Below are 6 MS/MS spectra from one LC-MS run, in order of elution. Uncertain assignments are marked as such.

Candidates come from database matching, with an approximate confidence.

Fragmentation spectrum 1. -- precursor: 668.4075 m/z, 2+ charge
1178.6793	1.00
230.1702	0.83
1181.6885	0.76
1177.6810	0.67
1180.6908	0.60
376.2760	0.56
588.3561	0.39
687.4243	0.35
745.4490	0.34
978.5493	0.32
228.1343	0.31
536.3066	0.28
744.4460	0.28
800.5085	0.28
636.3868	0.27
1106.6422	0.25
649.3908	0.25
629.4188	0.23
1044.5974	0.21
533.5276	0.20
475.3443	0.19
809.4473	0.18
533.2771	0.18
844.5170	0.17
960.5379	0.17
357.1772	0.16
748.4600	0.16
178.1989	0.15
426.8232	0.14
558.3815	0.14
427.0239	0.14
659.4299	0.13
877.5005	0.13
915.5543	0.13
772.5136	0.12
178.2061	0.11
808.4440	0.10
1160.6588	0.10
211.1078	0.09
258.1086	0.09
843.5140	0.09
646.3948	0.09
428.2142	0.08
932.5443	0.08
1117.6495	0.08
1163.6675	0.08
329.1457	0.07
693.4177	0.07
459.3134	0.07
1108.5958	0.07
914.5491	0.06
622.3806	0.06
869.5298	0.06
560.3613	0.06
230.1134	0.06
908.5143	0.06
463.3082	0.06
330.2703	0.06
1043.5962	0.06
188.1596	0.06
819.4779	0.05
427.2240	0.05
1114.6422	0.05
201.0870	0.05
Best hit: K[+229.1629]TEVLC[+57.0215]K[+229.1629] [moderate] or [+229.1629]-KTEVLC[+57.0215]K[+229.1629] [very weak]
Taxon: Mus musculus; Neutral mass: 1334.800 Da
Fragment assignments (best match): 230.1702 [intact tag]; 330.2703 [a1]; 376.2760 [y1]; 459.3134 [b2]; 536.3066 [y2]; 560.3613 [a3]; 588.3561 [b3]; 649.3908 [y3]; 659.4299 [a4]; 687.4243 [b4]; 748.4600 [y4]; 772.5136 [a5]; 800.5085 [b5]; 877.5005 [y5]; 932.5443 [a6]; 960.5379 [b6]; 978.5493 [y6]

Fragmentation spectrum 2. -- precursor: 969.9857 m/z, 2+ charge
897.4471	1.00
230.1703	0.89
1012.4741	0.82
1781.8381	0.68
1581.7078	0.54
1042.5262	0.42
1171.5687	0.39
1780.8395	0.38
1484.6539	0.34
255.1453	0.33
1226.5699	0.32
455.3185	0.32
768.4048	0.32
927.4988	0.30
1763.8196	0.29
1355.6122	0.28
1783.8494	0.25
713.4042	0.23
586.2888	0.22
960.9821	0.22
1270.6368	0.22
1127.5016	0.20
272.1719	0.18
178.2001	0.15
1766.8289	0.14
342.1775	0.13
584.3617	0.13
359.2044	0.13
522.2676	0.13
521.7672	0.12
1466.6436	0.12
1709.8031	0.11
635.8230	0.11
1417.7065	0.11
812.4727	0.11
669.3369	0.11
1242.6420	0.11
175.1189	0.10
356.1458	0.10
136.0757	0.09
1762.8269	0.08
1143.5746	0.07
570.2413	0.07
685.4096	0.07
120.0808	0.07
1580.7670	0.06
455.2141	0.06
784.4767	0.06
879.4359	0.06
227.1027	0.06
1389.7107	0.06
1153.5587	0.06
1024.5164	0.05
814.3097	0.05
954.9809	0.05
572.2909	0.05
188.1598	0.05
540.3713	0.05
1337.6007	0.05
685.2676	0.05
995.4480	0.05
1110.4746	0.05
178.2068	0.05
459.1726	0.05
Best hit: K[+229.1629]PEEVDDEVFYSPR [very strong]
Precursor mass error: -0.3 ppm; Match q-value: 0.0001; Taxon: Mus musculus; Neutral mass: 1937.957 Da
Fragment assignments: 120.0808 [imm F]; 136.0757 [imm Y]; 175.1189 [y1]; 227.1027 [int. PE]; 230.1703 [intact tag]; 255.1453 [y2-NH3]; 272.1719 [y2]; 342.1775 [y3-NH3]; 356.1458 [int. PEE]; 359.2044 [y3]; 455.2141 [int. PEEV]; 455.3185 [b2]; 459.1726 [int. EVDD]; 521.7672 [b7++]; 522.2676 [y4]; 570.2413 [int. PEEVD]; 584.3617 [b3]; 586.2888 [b8++]; 635.8230 [b9++]; 669.3369 [y5]; 685.2676 [int. PEEVDD]; 685.4096 [a4]; 713.4042 [b4]; 768.4048 [y6]; 784.4767 [a5]; 812.4727 [b5]; 879.4359 [y7-H2O]; 897.4471 [y7]; 927.4988 [b6]; 960.9821 [precursor-H2O++]; 995.4480 [y8-NH3]; 1012.4741 [y8]; 1024.5164 [b7-H2O]; 1042.5262 [b7]; 1110.4746 [y9-NH3]; 1127.5016 [y9]; 1143.5746 [a8]; 1153.5587 [b8-H2O]; 1171.5687 [b8]; 1226.5699 [y10]; 1242.6420 [a9]; 1270.6368 [b9]; 1337.6007 [y11-H2O]; 1355.6122 [y11]; 1389.7107 [a10]; 1417.7065 [b10]; 1466.6436 [y12-H2O]; 1484.6539 [y12]; 1580.7670 [b11]; 1581.7078 [y13]

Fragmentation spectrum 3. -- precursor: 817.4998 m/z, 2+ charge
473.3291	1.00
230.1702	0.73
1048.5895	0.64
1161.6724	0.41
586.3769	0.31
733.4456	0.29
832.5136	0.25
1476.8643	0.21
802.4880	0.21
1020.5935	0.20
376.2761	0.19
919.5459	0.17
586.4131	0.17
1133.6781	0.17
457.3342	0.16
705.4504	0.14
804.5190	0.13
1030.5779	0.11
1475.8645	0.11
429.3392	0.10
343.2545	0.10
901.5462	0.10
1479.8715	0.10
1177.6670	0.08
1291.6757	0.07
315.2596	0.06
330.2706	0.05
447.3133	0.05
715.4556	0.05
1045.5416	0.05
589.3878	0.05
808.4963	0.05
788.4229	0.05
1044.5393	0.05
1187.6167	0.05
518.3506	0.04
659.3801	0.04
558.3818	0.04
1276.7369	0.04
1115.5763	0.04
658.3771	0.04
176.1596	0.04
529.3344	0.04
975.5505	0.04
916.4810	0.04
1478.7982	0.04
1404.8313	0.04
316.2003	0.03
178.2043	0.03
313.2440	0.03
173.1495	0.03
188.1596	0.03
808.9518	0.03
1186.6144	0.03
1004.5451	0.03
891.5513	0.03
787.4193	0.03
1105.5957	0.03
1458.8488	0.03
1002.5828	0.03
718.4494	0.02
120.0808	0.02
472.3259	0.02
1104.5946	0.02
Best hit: K[+229.1629]VEFVSELPK[+229.1629] [strong]
Precursor mass error: -0.4 ppm; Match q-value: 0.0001; Taxon: Mus musculus; Neutral mass: 1632.985 Da
Fragment assignments: 120.0808 [imm F]; 230.1702 [intact tag]; 330.2706 [a1]; 376.2761 [y1]; 429.3392 [a2]; 457.3342 [b2]; 473.3291 [y2]; 558.3818 [a3]; 586.3769 [b3]; 586.4131 [y3]; 705.4504 [a4]; 715.4556 [y4]; 733.4456 [b4]; 802.4880 [y5]; 804.5190 [a5]; 808.4963 [precursor-H2O++]; 832.5136 [b5]; 891.5513 [a6]; 919.5459 [b6]; 1020.5935 [a7]; 1030.5779 [b7-H2O]; 1048.5895 [b7]; 1133.6781 [a8]; 1161.6724 [b8]; 1177.6670 [y8]; 1276.7369 [y9]

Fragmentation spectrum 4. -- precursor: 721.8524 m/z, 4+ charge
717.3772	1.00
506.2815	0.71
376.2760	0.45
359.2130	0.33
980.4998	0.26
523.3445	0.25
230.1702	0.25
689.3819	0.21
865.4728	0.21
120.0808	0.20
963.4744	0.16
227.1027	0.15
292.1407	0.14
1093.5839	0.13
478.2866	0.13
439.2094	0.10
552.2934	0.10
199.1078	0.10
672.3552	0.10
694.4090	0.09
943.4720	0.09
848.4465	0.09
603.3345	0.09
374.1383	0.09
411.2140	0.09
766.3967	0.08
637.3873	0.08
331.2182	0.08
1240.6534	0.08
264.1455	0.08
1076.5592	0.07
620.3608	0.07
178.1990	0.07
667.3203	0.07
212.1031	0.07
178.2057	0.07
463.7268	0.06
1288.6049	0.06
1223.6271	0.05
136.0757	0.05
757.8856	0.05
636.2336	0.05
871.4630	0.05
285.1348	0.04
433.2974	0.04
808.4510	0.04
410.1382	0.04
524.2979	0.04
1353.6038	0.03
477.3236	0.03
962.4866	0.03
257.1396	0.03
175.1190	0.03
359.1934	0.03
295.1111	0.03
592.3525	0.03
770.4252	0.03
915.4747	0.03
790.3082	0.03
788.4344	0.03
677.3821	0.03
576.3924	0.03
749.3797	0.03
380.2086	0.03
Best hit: [+229.1629]-EFPNPEM[+15.9949]FDPGHFLN[+0.9840]GNGNFK[+229.1629] via the M+1 peak [strong]
Taxon: Mus musculus; Neutral mass: 2883.380 Da (M+1 peak)
Fragment assignments: 120.0808 [imm F]; 199.1078 [int. PE-CO]; 212.1031 [int. PN]; 227.1027 [int. PE]; 230.1702 [intact tag]; 257.1396 [int. HF-CO]; 285.1348 [int. HF]; 292.1407 [int. PGH]; 295.1111 [int. M[+15.9949]F]; 331.2182 [a1]; 359.2130 [b1]; 374.1383 [int. PEM[+15.9949]]; 376.2760 [y1]; 410.1382 [int. M[+15.9949]FD]; 439.2094 [int. PGHF]; 478.2866 [a2]; 506.2815 [b2]; 523.3445 [y2]; 552.2934 [int. PGHFL]; 603.3345 [b3]; 620.3608 [y3-NH3]; 636.2336 [int. PEM[+15.9949]FD]; 637.3873 [y3]; 667.3203 [int. PGHFLN[+0.9840]]; 677.3821 [y4-NH3]; 689.3819 [a4]; 694.4090 [y4]; 717.3772 [b4]; 757.8856 [y12-NH3++]; 766.3967 [y12++]; 808.4510 [y5]; 848.4465 [y6-NH3]; 865.4728 [y6]; 915.4747 [a6]; 943.4720 [b6]; 963.4744 [y7-NH3]; 980.4998 [y7]; 1076.5592 [y8-NH3]; 1093.5839 [y8]; 1223.6271 [y9-NH3]; 1240.6534 [y9]; 1288.6049 [b9-CH4SO]

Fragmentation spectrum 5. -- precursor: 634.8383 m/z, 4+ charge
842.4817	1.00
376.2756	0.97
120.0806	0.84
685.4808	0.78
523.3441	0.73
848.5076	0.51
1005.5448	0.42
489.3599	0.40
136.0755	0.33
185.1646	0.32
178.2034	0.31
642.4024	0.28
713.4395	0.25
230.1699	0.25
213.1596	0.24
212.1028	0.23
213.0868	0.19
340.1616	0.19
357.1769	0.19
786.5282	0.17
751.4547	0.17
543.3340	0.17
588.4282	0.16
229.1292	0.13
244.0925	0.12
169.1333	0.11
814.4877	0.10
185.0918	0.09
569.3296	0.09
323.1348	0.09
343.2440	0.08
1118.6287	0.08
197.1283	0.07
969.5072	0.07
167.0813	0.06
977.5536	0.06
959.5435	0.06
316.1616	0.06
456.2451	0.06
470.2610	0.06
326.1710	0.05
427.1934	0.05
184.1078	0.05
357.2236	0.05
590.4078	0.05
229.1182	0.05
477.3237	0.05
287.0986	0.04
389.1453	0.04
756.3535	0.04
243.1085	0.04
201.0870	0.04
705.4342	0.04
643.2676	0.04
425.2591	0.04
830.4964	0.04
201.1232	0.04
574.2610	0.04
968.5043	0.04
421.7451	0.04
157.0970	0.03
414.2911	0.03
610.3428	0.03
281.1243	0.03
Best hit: LVIDQIDNGFFSPNQPDLFK[+229.1629] [strong]
Precursor mass error: +1.1 ppm; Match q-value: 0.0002; Taxon: Mus musculus; Neutral mass: 2535.324 Da
Fragment assignments: 120.0806 [imm F]; 185.1646 [a2]; 213.1596 [b2]; 230.1699 [intact tag]; 287.0986 [int. DNG]; 326.1710 [int. PDL]; 340.1616 [int. PNQ]; 357.1769 [int. IDQ]; 376.2756 [y1]; 427.1934 [int. SPNQ]; 456.2451 [int. VIDQ]; 470.2610 [int. IDQI]; 523.3441 [y2]; 569.3296 [b5]; 751.4547 [y4]; 830.4964 [y5-H2O]; 848.5076 [y5]; 959.5435 [y6-NH3]; 968.5043 [b9]

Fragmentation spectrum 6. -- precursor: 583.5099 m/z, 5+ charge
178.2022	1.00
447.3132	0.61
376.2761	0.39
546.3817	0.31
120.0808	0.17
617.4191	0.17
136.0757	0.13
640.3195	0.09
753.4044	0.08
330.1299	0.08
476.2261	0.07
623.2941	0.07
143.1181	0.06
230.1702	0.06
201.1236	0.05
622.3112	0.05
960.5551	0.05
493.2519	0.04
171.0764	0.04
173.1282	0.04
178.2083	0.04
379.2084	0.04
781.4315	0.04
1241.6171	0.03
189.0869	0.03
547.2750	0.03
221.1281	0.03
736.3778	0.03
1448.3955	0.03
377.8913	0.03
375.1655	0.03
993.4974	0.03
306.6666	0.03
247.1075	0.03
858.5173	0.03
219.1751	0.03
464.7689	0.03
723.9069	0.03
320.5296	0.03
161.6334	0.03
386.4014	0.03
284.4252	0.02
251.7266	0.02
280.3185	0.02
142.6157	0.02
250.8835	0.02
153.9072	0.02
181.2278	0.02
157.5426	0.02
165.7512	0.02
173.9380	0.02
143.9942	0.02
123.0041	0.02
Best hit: QIHNFISTSTFSQYTVVDDIAVAK[+229.1629] [strong]
Precursor mass error: +0.3 ppm; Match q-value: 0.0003; Taxon: Mus musculus; Neutral mass: 2912.513 Da
Fragment assignments: 120.0808 [imm F]; 136.0757 [imm Y]; 171.0764 [int. ST-H2O]; 173.1282 [int. IS-CO]; 189.0869 [int. ST]; 201.1236 [int. IS]; 230.1702 [intact tag]; 330.1299 [int. VDD]; 376.2761 [y1]; 379.2084 [b3]; 447.3132 [y2]; 476.2261 [b4-NH3]; 493.2519 [b4]; 546.3817 [y3]; 617.4191 [y4]; 622.3112 [b5-H2O]; 623.2941 [b5-NH3]; 640.3195 [b5]; 736.3778 [b6-NH3]; 753.4044 [b6]; 960.5551 [y7]

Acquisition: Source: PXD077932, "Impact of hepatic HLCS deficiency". Derived from Mus musculus. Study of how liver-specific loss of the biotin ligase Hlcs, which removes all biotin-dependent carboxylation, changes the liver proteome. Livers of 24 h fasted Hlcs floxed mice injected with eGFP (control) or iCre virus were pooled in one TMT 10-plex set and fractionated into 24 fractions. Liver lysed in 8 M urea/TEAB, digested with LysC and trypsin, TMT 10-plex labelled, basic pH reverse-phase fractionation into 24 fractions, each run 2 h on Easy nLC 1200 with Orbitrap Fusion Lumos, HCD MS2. Recorded for this sample: run type: fraction series; material: liver; genotype: Hlcs floxed; time: 24 h fasted; tmt mix: eGFP-injected control and iCre-injected Hlcs liver knockout; fraction: 4. Protease used: trypsin. MS/MS on Orbitrap Fusion Lumos, fragmentation by HCD.